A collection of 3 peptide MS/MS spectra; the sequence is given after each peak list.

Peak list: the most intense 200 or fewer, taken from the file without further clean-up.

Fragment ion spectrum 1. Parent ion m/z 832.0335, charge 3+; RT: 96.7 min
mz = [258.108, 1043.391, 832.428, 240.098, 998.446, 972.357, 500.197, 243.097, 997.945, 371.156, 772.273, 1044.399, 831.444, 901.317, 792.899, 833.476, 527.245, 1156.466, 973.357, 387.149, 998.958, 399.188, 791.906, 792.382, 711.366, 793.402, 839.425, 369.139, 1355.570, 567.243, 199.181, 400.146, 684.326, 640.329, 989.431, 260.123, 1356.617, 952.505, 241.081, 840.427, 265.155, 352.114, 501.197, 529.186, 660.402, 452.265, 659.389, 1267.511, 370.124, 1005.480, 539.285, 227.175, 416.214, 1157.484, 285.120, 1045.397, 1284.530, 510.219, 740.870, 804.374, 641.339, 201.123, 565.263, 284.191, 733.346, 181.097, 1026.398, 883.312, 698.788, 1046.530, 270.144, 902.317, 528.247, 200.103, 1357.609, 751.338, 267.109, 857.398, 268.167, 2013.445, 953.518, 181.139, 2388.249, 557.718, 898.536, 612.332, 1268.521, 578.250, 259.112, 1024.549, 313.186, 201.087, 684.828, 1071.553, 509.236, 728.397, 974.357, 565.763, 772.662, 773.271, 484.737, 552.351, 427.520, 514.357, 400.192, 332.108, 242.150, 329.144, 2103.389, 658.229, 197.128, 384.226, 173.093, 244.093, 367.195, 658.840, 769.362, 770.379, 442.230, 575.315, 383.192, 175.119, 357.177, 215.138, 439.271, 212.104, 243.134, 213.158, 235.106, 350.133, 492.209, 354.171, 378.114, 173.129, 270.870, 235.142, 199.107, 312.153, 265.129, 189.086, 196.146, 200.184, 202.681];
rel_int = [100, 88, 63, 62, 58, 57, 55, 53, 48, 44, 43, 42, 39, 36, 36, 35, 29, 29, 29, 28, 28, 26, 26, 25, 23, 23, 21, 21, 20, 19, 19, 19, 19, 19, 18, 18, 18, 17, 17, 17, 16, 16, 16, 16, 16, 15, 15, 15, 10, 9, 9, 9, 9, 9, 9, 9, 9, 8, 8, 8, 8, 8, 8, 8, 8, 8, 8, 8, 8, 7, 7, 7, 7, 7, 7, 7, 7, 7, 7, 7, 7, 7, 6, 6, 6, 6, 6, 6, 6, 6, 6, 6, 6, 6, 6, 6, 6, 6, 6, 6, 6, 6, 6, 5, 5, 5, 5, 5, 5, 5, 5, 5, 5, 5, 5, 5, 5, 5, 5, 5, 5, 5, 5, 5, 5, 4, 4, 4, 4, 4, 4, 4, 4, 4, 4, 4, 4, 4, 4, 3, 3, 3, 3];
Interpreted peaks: {"285.120": "y2 +EH", "400.146": "y3 +D", "529.186": "y4 +E", "658.229": "y5 +E", "772.273": "y6 +N", "901.317": "y7 +E", "972.357": "y8 +A", "1043.391": "y9 +A", "1156.466": "y10 +I", "1284.530": "y11 +Q", "1355.570": "y12 +A", "997.945": "y18²⁺", "751.338": "y20³⁺ +QE", "243.097": "b2 +[+42.0106]-AE", "371.156": "b3 +Q", "500.197": "b4 +E", "267.109": "y2-H2O", "883.312": "y7-H2O", "1267.511": "y11-NH3", "989.431": "y18-NH3²⁺", "270.144": "int(PTA)", "313.186": "int(QLA)", "329.144": "int(AEQ)", "369.139": "int(EQE-H2O)", "384.226": "int(AQIA)", "387.149": "int(EQE)", "399.188": "int(EPTA)", "442.230": "int(AEQL)", "527.245": "int(PTAEQ)", "640.329": "int(PTAEQL)", "400.192": "int(EPTA)+i", "501.197": "b4+i", "528.247": "int(PTAEQ)+i", "773.271": "y6+i", "902.317": "y7+i", "973.357": "y8+i", "974.357": "y8+2i", "998.446": "y18²⁺+i", "1044.399": "y9+i", "1045.397": "y9+2i", "1268.521": "y11-NH3+i"}
Suggested sequence: [+42.0106]-AEQEPTAEQLAQIAAENEEDEH [99%]
Monoisotopic mass: 2493.0779 Da; Matched intensity: 44%

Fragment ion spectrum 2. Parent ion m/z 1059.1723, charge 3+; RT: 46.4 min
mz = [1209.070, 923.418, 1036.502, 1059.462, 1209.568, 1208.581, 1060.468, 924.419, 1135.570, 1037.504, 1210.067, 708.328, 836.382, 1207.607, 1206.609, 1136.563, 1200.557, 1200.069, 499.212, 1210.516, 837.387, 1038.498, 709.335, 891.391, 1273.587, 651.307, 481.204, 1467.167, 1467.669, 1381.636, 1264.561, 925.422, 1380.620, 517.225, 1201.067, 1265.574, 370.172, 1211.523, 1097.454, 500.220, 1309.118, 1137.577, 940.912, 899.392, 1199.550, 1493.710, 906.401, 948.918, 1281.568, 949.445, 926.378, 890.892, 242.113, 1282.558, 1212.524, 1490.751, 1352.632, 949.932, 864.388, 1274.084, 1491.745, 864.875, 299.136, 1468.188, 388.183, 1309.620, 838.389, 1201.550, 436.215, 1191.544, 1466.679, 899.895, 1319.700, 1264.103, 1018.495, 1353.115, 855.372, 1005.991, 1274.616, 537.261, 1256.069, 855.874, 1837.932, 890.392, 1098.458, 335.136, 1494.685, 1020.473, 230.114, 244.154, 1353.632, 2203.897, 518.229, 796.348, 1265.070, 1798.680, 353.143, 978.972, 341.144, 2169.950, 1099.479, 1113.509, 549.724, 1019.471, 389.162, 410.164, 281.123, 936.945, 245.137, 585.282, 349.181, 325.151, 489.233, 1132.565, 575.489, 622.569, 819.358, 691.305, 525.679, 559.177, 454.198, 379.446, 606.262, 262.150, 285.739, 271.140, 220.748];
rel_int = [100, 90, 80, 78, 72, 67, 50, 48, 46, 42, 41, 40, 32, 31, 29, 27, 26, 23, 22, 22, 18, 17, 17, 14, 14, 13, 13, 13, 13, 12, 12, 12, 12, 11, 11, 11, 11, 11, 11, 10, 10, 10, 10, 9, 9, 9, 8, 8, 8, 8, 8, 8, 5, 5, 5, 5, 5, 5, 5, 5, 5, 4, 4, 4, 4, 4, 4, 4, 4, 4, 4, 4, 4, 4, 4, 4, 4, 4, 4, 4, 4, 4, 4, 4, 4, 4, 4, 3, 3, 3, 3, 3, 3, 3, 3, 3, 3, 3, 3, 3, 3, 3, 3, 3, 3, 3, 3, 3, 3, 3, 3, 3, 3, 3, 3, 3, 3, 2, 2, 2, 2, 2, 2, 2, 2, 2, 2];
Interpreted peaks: {"262.150": "y2 +SR", "349.181": "y3 +S", "436.215": "y4 +S", "537.261": "y5 +T", "651.307": "y6 +N", "708.328": "y7 +G", "836.382": "y8 +Q", "923.418": "y9 +S", "1036.502": "y10 +L", "1135.570": "y11 +V", "1206.609": "y12 +A", "1319.700": "y13 +L", "1490.751": "y15 +GN", "691.305": "y7-NH3", "819.358": "y8-NH3", "1018.495": "y10-H2O", "1019.471": "y10-NH3", "230.114": "int(GAT)", "242.113": "int(PGS)", "709.335": "y7+i", "837.387": "y8+i", "838.389": "y8+2i", "924.419": "y9+i", "925.422": "y9+2i", "1020.473": "y10-NH3+i", "1037.504": "y10+i", "1207.607": "y12+i", "1491.745": "y15+i"}
Suggested sequence: VKGATSAEPGSSNHTNM[+15.9949]GNLAVLSQGNTSSSR [90%]
Monoisotopic mass: 3174.4960 Da; Matched intensity: 35%

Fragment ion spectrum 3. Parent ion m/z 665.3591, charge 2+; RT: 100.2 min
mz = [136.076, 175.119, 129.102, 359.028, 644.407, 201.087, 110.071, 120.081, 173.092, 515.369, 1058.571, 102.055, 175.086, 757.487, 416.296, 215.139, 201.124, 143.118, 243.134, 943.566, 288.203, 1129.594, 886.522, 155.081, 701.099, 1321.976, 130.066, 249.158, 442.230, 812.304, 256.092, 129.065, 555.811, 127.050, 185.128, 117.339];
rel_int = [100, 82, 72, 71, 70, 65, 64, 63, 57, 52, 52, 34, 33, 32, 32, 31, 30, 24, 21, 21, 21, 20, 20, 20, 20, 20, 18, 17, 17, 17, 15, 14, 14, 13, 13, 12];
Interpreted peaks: {"175.119": "y1 +R", "288.203": "y2 +I", "416.296": "y3 +K", "515.369": "y4 +V", "644.407": "y5 +E", "757.487": "y6 +L", "886.522": "y7 +E", "943.566": "y8 +G", "1058.571": "y9 +N[+0.9840]", "201.087": "b2 +EA", "102.055": "a1", "173.092": "a2", "215.139": "int(EL-CO)", "243.134": "int(EL)"}
Suggested sequence: EAAN[+0.9840]GELEVKIR [99%]
Monoisotopic mass: 1328.6936 Da; Matched intensity: 46%

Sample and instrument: The sample under study is from Homo sapiens. Fragmentation was done with HCD.